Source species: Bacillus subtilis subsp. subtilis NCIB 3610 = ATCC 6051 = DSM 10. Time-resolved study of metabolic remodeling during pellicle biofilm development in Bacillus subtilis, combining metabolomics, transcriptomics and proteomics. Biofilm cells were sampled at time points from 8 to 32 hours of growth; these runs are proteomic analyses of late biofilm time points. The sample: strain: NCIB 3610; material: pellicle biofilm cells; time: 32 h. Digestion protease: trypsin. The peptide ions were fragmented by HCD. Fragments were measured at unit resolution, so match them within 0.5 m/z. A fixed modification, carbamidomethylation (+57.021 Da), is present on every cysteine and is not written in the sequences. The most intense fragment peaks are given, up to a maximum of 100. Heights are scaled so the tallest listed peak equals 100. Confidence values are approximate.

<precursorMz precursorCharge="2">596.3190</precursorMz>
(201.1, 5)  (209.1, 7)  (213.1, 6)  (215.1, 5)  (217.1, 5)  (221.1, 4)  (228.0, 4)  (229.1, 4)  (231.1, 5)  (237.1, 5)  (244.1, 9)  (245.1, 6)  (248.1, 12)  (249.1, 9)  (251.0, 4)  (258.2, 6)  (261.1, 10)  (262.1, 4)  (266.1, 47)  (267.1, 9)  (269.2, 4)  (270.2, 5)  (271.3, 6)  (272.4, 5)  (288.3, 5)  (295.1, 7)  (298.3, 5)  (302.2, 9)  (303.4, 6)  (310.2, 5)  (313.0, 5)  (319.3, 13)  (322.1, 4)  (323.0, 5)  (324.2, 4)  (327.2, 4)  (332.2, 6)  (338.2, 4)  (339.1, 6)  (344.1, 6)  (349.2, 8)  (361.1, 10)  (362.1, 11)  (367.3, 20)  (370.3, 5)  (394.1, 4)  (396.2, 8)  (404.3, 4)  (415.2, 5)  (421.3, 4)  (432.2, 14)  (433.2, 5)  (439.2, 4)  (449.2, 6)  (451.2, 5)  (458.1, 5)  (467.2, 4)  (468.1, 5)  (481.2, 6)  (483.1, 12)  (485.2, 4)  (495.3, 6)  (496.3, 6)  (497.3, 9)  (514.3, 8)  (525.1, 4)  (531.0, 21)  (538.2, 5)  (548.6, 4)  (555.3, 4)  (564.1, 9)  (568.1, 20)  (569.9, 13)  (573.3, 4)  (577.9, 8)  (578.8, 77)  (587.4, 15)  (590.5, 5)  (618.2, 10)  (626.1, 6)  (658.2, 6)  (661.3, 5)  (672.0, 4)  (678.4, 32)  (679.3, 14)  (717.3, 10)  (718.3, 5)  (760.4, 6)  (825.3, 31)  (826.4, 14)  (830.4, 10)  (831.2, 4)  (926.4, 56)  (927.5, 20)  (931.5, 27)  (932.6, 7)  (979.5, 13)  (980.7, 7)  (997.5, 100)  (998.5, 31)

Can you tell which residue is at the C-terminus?
Arginine, R.

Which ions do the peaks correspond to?
262.1: y2, 319.3: y3, 432.2: y4, 678.4: y6, 825.3: y7, 926.4: y8, 997.5: y9, 266.1: b3, 661.3: b6, 760.4: b7, 244.1: y2-H2O, 415.2: y4-NH3, 979.5: y9-H2O, 248.1: b3-H2O, 349.2: b4-H2O, 339.1: a4, 514.3: b5 or y5-NH3, 587.4: prec-H2O++, 433.2: y4 13C, 679.3: y6 13C, 826.4: y7 13C, 927.5: y8 13C, 980.7: y9-H2O 13C, 998.5: y9 13C

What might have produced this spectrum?
1) GHATFFVLGSR, probability 99%

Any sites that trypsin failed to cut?
None were missed.

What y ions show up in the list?
y2, y3, y4, y6, y7, y8 and y9.

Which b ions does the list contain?
b3, b6 and b7.